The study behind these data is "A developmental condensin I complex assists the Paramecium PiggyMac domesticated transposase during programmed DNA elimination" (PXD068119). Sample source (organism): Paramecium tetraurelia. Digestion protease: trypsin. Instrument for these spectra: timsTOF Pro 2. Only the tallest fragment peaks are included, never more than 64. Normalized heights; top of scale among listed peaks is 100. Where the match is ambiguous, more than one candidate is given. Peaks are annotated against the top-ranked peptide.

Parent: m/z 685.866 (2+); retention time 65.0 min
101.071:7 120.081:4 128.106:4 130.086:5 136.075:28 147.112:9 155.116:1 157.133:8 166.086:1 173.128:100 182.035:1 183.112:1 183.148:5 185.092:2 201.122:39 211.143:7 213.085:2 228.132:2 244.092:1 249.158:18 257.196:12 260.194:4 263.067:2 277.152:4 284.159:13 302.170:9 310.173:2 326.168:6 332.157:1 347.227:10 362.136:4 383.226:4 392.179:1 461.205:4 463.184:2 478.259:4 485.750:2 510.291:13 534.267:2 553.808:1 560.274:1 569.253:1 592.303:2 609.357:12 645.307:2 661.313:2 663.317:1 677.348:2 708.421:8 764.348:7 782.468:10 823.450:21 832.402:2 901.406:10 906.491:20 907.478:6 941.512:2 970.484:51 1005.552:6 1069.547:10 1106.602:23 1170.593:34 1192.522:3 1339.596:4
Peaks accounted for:
y1 +K 147.112
y2 +L 260.194
y3 +S 347.227
y4 +Y 510.291
y5 +V 609.357
y6 +V 708.421
y7 +D 823.450
y8 +M(ox) 970.484
y8++ 485.750
y9 +V 1069.547
y10 +T 1170.593
b2 +TV 201.122
b3 +T 302.170
y1-NH3 130.086
y8-CH4SO 906.491
y9-CH4SO 1005.552
y10-CH4SO 1106.602
b2-H2O 183.112
b3-H2O 284.159
b4-H2O 383.226
a2 173.128
prec-NH3++ 677.348
int. M(ox)D 263.067
int. VM(ox)D 362.136
int. VM(ox)DV 461.205
int. TVM(ox)D 463.184
Y immonium 136.075
Plausible peptides:
- TVTVM(ox)DVVYSLK [very strong]
Mods: oxidation on M5; Theoretical neutral mass: 1369.7163 Da; Explained intensity: 75%; Cleavages seen: 10 of 11; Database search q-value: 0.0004; Species: Paramecium tetraurelia; Residues the ladder does not order: T1-V2